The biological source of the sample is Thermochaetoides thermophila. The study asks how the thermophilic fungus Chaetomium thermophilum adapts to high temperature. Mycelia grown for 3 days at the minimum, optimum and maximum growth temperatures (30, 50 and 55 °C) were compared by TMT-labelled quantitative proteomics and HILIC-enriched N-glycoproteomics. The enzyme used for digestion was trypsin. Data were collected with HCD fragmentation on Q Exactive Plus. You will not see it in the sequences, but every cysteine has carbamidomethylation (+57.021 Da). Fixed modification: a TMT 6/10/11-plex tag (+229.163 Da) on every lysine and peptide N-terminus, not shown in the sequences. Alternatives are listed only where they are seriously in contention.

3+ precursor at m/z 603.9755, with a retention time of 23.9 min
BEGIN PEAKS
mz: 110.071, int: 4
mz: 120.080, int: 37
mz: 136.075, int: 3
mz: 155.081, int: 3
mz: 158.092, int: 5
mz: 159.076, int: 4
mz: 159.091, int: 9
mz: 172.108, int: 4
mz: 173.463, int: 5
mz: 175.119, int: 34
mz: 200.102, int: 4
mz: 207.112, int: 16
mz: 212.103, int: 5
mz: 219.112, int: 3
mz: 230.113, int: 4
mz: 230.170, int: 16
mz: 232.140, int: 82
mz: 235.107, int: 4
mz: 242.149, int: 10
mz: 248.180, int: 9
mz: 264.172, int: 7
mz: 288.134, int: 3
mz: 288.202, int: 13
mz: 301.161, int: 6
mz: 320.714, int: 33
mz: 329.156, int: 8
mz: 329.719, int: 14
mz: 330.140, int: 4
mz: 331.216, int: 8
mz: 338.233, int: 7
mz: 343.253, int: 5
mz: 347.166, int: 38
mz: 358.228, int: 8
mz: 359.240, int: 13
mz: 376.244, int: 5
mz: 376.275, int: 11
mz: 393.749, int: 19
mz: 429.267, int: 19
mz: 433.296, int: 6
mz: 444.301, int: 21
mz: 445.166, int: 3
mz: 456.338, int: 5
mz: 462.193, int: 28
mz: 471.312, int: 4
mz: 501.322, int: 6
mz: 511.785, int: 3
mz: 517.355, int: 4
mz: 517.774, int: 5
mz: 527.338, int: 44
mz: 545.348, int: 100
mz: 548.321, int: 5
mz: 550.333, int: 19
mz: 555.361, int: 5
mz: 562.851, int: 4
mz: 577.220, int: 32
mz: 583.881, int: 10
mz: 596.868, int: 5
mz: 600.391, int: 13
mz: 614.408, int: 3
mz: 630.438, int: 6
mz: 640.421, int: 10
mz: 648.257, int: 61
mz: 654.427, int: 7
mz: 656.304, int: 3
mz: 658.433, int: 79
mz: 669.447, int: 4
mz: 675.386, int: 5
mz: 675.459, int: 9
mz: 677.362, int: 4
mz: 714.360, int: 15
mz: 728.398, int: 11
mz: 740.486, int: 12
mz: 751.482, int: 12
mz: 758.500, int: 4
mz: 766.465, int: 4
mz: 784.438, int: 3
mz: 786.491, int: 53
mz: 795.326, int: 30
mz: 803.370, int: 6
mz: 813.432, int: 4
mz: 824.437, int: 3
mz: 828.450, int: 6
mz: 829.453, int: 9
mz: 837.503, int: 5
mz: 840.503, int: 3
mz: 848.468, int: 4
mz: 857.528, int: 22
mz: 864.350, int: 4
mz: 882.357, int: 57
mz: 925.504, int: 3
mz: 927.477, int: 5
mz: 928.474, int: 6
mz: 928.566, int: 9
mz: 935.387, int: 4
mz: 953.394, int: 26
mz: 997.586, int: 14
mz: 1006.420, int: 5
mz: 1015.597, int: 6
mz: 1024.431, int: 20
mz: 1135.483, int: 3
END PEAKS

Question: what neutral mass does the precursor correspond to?
1808.905 Da, i.e. (m/z − 1.00728) × 3.

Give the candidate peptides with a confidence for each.
* TITLQAASFADDN[Deamidated]GR (confidence 99%)

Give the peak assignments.
  545.35 b(3)
  232.14 y(2)
  658.43 b(4)
  648.26 y(6)
  882.36 y(8)
  786.49 b(5)
  527.34 b(3)-H2O
  347.17 y(3)
  120.08 imm. F
  175.12 y(1)
  577.22 y(5)
  795.33 y(7)
  462.19 y(4)
  953.39 y(9)
  857.53 b(6)
  444.30 b(2)
  1024.43 y(10)
  230.17 tag ion
  207.11 int(SF-CO)
  997.59 b(8)-H2O
  640.42 b(4)-H2O
  242.15 int(LQ)
  928.57 b(7)
  329.16 y(3)-H2O
  331.22 b(1)
  630.44 a(4)
  1015.60 b(8)
  212.10 int(AAS-H2O)
  1006.42 y(10)-H2O
  158.09 y(1)-NH3
  330.14 y(3)-NH3
  758.50 a(5)
  235.11 int(SF)
  517.36 a(3)
  935.39 y(9)-H2O
  864.35 y(8)-H2O
  200.10 int(QA)
  230.11 int(AAS)
  159.08 int(AS)
  172.11 int(QA-CO)
  840.50 b(6)-NH3
  219.11 int(FA)
  445.17 y(4)-NH3

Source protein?
Nucleoporin NIC96 (NIC96, G0S024, Chaetomium thermophilum), residues 869 to 883.

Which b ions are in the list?
b1, b2, b3, b4, b5, b6, b7 and b8.

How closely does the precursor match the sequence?
Theory gives m/z 603.9775; the error is then -3.4 ppm.